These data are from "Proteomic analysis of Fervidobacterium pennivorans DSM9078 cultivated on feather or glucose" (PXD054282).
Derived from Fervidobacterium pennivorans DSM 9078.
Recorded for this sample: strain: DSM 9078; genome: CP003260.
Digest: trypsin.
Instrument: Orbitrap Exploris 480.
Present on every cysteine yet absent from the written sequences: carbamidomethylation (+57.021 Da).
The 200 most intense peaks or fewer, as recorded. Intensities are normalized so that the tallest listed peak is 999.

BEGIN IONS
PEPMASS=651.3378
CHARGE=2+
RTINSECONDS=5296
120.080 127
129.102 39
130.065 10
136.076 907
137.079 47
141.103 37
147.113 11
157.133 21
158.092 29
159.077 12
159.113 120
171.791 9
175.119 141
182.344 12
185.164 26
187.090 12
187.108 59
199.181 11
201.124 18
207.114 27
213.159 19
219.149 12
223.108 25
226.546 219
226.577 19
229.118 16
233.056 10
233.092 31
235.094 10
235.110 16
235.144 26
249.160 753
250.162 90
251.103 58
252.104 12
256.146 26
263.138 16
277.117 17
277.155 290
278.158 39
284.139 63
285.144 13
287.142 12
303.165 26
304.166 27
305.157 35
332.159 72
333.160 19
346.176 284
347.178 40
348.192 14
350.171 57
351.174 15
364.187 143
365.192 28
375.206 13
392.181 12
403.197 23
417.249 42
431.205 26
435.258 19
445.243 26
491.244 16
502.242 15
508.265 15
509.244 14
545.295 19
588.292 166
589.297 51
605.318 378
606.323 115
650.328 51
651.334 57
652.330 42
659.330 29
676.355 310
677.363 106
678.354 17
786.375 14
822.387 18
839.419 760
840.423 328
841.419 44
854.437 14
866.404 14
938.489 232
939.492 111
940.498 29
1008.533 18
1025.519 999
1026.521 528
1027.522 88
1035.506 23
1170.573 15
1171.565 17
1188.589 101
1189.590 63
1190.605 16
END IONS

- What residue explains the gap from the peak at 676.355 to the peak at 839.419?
  The two peaks differ by 163.064; this matches tyrosine (Y), residue mass 163.063.

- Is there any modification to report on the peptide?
  No reportable modification.

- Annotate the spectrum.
  y1 +R = 175.119; y3 +WF = 508.265; y4 +P = 605.318; y5 +A = 676.355; y6 +Y = 839.419; y7 +V = 938.489; y8 +S = 1025.519; y9 +Y = 1188.589; b2 +LY = 277.155; b3 +S = 364.187; y1-NH3 = 158.092; y2-NH3 = 305.157; y3-NH3 = 491.244; y4-NH3 = 588.292; y5-NH3 = 659.330; y6-NH3 = 822.387; y9-H2O = 1170.573; y9-NH3 = 1171.565; b3-H2O = 346.176; b4-H2O = 445.243; a2 = 249.160; prec^2 = 651.334; internal SV-CO = 159.113; internal SV = 187.108; internal YA-CO = 207.114; internal YS-CO = 223.108; internal YS-H2O = 233.092; internal YA = 235.110; internal VY-CO = 235.144; internal YS = 251.103; internal PW-CO = 256.146; internal VY = 263.138; internal PW = 284.139; internal YAP = 332.159; internal YSV = 350.171; internal PWF = 431.205; internal APWF = 502.242; imm(F) = 120.080; imm(Y) = 136.076; imm(Y) isotope = 137.079; a2 isotope = 250.162; internal YS isotope = 252.104; b2 isotope = 278.158; internal PW isotope = 285.144; internal YAP isotope = 333.160; b3-H2O isotope = 347.178; internal YSV isotope = 351.174; b3 isotope = 365.192; y4-NH3 isotope = 589.297; y4 isotope = 606.323; y5 isotope = 677.363; y6 isotope = 840.423; y6 2nd isotope = 841.419; y7 isotope = 939.492; y7 2nd isotope = 940.498; y8 isotope = 1026.521; y8 2nd isotope = 1027.522; y9 isotope = 1189.590

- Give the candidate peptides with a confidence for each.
  LYSVYAPWFR
Estimated probability: 0.99